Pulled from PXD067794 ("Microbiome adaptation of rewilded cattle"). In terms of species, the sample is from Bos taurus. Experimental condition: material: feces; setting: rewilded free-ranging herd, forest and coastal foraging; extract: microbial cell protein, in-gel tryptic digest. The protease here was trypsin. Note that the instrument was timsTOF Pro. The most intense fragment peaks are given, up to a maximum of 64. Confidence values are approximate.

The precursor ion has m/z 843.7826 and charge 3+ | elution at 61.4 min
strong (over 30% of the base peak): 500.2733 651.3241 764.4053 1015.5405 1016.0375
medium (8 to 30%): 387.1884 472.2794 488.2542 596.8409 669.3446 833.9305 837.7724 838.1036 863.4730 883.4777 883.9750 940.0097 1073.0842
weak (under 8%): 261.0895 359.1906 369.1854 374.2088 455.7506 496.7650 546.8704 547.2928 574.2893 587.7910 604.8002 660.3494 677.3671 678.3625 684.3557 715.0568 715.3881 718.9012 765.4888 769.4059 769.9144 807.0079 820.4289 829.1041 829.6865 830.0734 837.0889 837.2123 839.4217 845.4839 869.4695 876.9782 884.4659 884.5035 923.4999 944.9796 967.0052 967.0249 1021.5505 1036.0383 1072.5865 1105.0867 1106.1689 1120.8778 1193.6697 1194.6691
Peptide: LSGQ[+0.9840]LPSPSKPVPFTEVLYNAQR
Assignment confidence: 0.90
Chemical formula: C115H181N29O35; Theoretical neutral mass: 2528.3275 Da; Mass error: -0.6 ppm; Backbone bonds with an ion: 13 of 22; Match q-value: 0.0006; From protein: Protein HP-20 homolog (Q2KIT0); Residues: 75-97; Stretches of unproven order: L1-Q4, P8-P11, P13-F14, A21-R23
Peaks accounted for: y18^2+ M+1 (1016.0375), y18^2+ (1015.5405), b5 (500.2733), y5 (651.3241), y6 (764.4053), y11^2+ (669.3446), b17^2+ M+1 (883.9750), precursor-17^3+ (838.1036), b18^2+ (940.0097), b4 (387.1884), b16^2+ (833.9305), b17^2+ (883.4777), y4 (488.2542), precursor-18^3+ (837.7724), y7 (863.4730), b12^2+ (596.8409), a5 (472.2794), b11^2+ (547.2928), y16^2+ (923.4999), b7 (684.3557), y8^2+ (496.7650), internal PFTEV (574.2893), b14^2+ (718.9012), y17^2+ (967.0052), a4 (359.1906), b15^2+ M+1 (769.9144), b19^2+ (1021.5505), b21-18^2+ (1105.0867), y11-18^2+ (660.3494), y3 (374.2088), b15^2+ (769.4059)